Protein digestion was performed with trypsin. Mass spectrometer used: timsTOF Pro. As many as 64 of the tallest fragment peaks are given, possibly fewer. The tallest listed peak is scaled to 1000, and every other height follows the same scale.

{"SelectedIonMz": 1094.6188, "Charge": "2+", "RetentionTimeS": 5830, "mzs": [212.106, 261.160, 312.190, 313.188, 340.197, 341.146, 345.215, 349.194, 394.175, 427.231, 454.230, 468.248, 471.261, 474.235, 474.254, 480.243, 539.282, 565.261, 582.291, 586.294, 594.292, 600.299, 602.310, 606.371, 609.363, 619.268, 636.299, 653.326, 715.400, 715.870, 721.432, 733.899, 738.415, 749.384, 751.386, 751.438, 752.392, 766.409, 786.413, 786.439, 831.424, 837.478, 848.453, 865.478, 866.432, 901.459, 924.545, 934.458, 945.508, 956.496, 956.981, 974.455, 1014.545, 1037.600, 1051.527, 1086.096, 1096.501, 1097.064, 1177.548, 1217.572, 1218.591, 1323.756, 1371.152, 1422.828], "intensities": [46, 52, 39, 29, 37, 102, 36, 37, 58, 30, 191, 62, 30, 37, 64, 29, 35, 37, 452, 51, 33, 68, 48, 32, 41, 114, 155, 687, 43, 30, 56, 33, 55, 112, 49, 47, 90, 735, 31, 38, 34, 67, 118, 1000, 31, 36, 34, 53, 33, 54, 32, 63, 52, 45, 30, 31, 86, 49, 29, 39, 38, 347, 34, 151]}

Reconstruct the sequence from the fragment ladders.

Precursor record: m/z 1094.6188 | charge 2+ | neutral mass 2187.223 Da.

y series | from C-terminus | start H2O + H+ (19.018):
y ion 345.215: +326.197 = residues not identified by this step
y ion 474.254: +129.039 = E
y ion 602.310: +128.056 = Q
y ion 715.400: +113.090 = L/I
y ion 786.439: +71.039 = A
y ion 901.459: +115.020 = D
y ion 1014.545: +113.086 = L/I
y ion 1323.756: +309.211 = residues not identified by this step
y ion 1422.828: +99.072 = V
The whole peptide (MH+) lies 765.40 above the last y ion, matching residues not identified by this step

The b ions, taken from the N-terminus, build up from a proton (1.007):
b2 212.106: +211.099 = possibly N + P (order not shown)
b3 341.146: +129.040 = E
b4 454.230: +113.084 = L/I
b5 582.291: +128.061 = Q
b6 653.326: +71.035 = A
b7 766.409: +113.083 = L/I
b8 865.478: +99.069 = V

From these steps alone: <211.099>ELQALV<309.211>LDALQE<326.197>. L is written for L/I.

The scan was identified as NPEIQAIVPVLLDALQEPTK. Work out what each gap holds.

211.099: NP, 211.096 by calculation
309.211: PVL, 309.205 by calculation
326.197: PTK, 326.195 by calculation
Its calculated mass is 2187.215 Da, and the precursor gives 2187.223.

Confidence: confident, 99%
Peak annotations: 865.478 = b8, 766.409 = b7, 653.326 = b6, 582.291 = b5, 1323.756 = y12, 454.230 = b4, 636.299 = b6-NH3, 1422.828 = y13, 848.453 = b8-NH3, 749.384 = b7-NH3, 341.146 = b3, 474.254 = y4, 468.248 = int(PEIQ), 738.415 = a7, 1014.545 = y9, 602.310 = y5, 212.106 = b2, 1037.600 = y19 2+, 715.400 = y6, 609.363 = int(PVLLDA), 786.439 = y7, 565.261 = b5-NH3, 345.215 = y3, 901.459 = y8, 539.282 = int(PEIQA), 924.545 = y17 2+, 945.508 = b9-NH3, 1086.096 = p-NH3 2+, 313.188 = int(IQA)